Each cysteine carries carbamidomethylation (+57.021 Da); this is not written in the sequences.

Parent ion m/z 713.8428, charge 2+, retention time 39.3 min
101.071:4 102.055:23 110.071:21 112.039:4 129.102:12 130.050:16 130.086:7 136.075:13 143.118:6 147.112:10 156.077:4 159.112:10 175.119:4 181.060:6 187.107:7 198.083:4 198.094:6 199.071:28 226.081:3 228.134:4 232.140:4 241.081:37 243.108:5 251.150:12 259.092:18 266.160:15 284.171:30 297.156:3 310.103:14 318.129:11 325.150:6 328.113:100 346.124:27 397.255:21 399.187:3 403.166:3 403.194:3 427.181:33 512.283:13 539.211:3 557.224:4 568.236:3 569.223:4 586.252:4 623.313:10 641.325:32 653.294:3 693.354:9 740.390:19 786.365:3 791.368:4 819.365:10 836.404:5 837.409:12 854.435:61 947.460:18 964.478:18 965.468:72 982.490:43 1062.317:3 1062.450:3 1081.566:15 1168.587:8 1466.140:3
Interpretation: (ac)-SESVQNVEDLHK
Confidence: very high
Mods: acetylation on the N-terminus; Molecular formula: C59H95N17O24; Calculated monoisotopic mass: 1425.6736 Da; Intensity explained: 79%; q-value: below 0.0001; From protein: SAP domain-containing protein (A0A3Q0KI39); Measured neutral mass: 1425.671 Da; Order not fixed by the main ion series: none
Fragment assignments:
y1 +K 147.11
y2 +H 284.17
y3 +L 397.26
y4 +D 512.28
y5 +E 641.33
y6 +V 740.39
y7 +N 854.44
y8 +Q 982.49
y9 +V 1081.57
y10 +S 1168.59
b1 +(ac)-S 130.05
b2 +E 259.09
b3 +S 346.12
b7 786.37
y1-H2O 129.10
y1-NH3 130.09
y2-H2O 266.16
y5-H2O 623.31
y7-NH3 837.41
y8-H2O 964.48
y8-NH3 965.47
b2-H2O 241.08
b3-H2O 328.11
b4-H2O 427.18
a1 102.06
a3 318.13
int. SV-CO 159.11
int. SV 187.11
int. VQ 228.13
int. QN 243.11
int. LH 251.15
imm. Q 101.07
imm. H 110.07

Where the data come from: Sample species: Schistosoma mansoni. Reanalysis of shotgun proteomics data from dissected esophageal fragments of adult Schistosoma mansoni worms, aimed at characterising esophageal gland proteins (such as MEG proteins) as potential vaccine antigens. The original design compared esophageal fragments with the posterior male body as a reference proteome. Experimental condition: material: esophageal fragment of adult worm; time: adult, 45 days after mouse infection. The protease used was trypsin. For these measurements the instrument was Q Exactive HF.